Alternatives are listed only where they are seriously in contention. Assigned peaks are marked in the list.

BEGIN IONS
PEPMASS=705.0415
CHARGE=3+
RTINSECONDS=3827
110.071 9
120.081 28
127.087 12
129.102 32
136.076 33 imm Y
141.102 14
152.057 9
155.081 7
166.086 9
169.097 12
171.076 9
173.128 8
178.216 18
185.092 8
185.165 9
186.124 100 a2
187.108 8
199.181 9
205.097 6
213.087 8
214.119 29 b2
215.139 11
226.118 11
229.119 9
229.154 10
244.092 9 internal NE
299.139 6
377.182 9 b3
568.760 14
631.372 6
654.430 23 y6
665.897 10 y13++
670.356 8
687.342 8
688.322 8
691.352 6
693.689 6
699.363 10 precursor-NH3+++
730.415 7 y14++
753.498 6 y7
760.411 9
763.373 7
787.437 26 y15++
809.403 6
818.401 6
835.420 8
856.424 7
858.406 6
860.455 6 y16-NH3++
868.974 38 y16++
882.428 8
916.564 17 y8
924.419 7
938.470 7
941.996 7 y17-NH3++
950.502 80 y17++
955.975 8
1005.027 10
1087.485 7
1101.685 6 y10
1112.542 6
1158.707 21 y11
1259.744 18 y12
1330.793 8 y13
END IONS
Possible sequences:
- NVYYNEATGGKYVPRAVLV - 99%
Theoretical neutral mass: 2112.1004 Da
Bond coverage: 11 of 18
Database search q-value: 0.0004
Taxon: Homo sapiens
Precursor neutral mass: 2112.103 Da

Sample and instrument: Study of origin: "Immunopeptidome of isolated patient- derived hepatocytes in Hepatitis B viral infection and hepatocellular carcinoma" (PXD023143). The analysed material came from Homo sapiens. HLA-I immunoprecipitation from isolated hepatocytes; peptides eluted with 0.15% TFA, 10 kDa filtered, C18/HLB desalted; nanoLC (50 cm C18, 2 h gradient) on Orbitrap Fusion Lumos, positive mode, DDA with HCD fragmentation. Digestion: none; peptides measured without protease treatment. The instrument in this experiment was Orbitrap Fusion Lumos; ions were fragmented by HCD.